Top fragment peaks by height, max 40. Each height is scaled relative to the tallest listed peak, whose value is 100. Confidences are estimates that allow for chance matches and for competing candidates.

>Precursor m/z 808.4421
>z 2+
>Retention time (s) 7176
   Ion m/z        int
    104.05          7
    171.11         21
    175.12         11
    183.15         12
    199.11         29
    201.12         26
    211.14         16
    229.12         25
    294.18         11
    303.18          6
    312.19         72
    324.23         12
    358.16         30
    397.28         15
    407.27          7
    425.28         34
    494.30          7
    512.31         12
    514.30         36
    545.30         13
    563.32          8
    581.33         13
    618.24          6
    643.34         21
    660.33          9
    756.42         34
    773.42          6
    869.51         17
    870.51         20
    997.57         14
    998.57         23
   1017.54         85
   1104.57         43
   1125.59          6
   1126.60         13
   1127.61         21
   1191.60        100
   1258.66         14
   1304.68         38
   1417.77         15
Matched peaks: y1 at 175.12, y3 at 303.18, y5 at 545.30, y6 at 660.33, y7 at 773.42, y9 at 1017.54, y10 at 1104.57, y11 at 1191.60, y12 at 1304.68, y13 at 1417.77, b2 at 199.11, b3 at 312.19, b4 at 425.28, b5 at 512.31, b3-H2O at 294.18, b4-H2O at 407.27, b5-H2O at 494.30, b6-H2O at 581.33, a2 at 171.11, a4 at 397.28, internal-PL-CO at 183.15, internal-LS at 201.12, internal-PL at 211.14, internal-PLL at 324.23
First choice: TPLLSSPFLDEIAGR, almost certain, 99%
Modifications: none
Theoretical neutral mass: 1614.8617 Da
Neutral mass: 1614.870 Da
Residues whose order the peaks leave open: T1-P2, P7-F8, E11-I12, A13-G14
Likely co-fragmented peptide: DLEMEQIIEPLER (2+), giving b2 at 229.12, b3 at 358.16, y4 at 514.30, y5 at 643.34, y6 at 756.42, y7 at 869.51, y8 at 997.57

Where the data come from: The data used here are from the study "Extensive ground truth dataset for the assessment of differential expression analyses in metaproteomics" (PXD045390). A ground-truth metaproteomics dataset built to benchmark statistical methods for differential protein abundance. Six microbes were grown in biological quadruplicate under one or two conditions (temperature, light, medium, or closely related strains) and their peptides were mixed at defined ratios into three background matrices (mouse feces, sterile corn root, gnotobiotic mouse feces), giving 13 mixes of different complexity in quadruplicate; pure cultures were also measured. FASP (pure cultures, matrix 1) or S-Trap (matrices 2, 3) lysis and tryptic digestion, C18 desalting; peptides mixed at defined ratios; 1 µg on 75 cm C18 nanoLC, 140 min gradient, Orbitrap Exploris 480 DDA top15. Digested with trypsin. How were the spectra acquired? On Orbitrap Exploris 480, using HCD.